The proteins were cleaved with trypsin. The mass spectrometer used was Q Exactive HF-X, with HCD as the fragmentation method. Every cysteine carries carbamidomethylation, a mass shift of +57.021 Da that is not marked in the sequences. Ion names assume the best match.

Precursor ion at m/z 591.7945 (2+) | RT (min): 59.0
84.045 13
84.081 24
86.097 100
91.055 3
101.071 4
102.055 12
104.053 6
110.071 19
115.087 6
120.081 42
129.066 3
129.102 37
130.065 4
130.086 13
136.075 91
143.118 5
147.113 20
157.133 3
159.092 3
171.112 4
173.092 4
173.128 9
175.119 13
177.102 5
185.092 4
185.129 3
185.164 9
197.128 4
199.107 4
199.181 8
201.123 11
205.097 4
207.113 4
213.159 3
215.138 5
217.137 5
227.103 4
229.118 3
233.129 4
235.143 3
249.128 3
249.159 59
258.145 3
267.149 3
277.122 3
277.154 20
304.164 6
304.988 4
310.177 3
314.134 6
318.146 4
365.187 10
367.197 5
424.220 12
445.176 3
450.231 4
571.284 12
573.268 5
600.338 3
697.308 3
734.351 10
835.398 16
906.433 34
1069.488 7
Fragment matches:
147.11: y1+ +K
310.18: y2+ +Y
367.20: y3+ +G
424.22: y4+ +G
571.28: y5+ +F
734.35: y6+ +Y
835.40: y7+ +T
906.43: y8+ +A
1069.49: y9+ +Y
277.15: b2+ +LY
129.10: y1-H2O+
130.09: y1-NH3+
249.16: a2+
173.09: internal AT
177.10: internal FG-CO
205.10: internal FG
84.08: imm. K-NH3
86.10: imm. L/I
120.08: imm. F
136.08: imm. Y
Suggested sequence: LYATYFGGYK, probability 99%
PTMs: none
Elemental formula: C59H79N11O15
Theoretical neutral mass: 1181.5757 Da
Mass error: -1.1 ppm
Bond coverage: 9 of 9
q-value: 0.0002
Order not shown by the fragments: none